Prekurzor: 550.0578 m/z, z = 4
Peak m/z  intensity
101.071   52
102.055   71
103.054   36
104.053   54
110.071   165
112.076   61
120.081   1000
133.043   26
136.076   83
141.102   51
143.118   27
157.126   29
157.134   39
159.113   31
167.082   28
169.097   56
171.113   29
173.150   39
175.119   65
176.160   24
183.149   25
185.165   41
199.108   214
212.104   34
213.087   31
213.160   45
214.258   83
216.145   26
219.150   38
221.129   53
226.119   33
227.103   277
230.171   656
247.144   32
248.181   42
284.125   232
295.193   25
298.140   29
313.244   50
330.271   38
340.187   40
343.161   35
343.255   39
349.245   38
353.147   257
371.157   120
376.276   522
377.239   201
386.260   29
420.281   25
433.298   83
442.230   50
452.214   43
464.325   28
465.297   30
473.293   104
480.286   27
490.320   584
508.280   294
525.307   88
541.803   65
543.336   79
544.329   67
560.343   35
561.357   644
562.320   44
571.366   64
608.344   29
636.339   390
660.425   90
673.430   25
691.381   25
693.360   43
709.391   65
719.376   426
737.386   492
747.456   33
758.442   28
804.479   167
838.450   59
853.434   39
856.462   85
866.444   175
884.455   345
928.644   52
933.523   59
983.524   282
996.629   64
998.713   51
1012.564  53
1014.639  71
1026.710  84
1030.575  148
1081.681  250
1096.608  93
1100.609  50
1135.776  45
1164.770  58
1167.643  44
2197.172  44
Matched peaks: y1 = 376.276, y2 = 490.320, y3 = 561.357, y4 = 660.425, y5 = 747.456, y6 = 804.479, y7 = 933.523, y8 = 1030.575, b1 = 377.239, b2 = 508.280, b3 = 636.339, b4 = 737.386, b5 = 884.455, b6 = 983.524, b7 = 1096.608, b8 = 1167.643, y2-NH3 = 473.293, y3-NH3 = 544.329, y8-H2O = 1012.564, b4-H2O = 719.376, b5-H2O = 866.444, a1 = 349.245, a2 = 480.286, a3 = 608.344, a4 = 709.391, a5 = 856.462, internal-AP-CO = 141.102, internal-VA-CO = 143.118, internal-AP = 169.097, internal-VA = 171.113, internal-VL-CO = 185.165, internal-PE-CO = 199.108, internal-VL = 213.160, internal-FV-CO = 219.150, internal-PE = 227.103, internal-FV = 247.144, internal-PEG = 284.125, internal-APE = 298.140, internal-PEGS = 371.157, Imm-Q = 101.071, Imm-E = 102.055, Imm-M = 104.053, Imm-F = 120.081, cleaved tag = 230.171
Leading candidate: (tmt)-FMQTFVLAPEGSVANK(tmt)
Confidence in the match: secure
Modifications: a TMT 6/10/11-plex tag on the N-terminus and a TMT 6/10/11-plex tag on K16
Formula: C95[13C]8H163N21[15N]2O27S
Theoretical neutral mass: 2196.2019 Da
Precursor mass error: +0.1 ppm
Share of listed intensity explained: 73%
Bonds covered: 15 of 15
Taxon: Homo sapiens

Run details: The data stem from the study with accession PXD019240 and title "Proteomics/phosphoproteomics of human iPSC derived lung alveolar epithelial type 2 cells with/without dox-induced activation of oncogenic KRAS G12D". The origin of the sample is Homo sapiens. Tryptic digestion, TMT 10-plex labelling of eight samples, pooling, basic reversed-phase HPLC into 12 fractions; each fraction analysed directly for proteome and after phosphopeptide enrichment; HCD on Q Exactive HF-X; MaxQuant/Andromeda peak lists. Experimental condition: strain: iPSC line with NKX2-1 GFP and SFTPC tdTomato reporters; material: iPSC-derived alveolar epithelial type 2 cells; genotype: doxycycline-inducible KRAS G12D in AAVS1; extract: whole proteome; tmt mix: doxycycline vs vehicle. The proteins had been digested by trypsin. Recorded on Q Exactive HF-X. Fragments with a clear isotope pattern were recalculated as singly charged ions.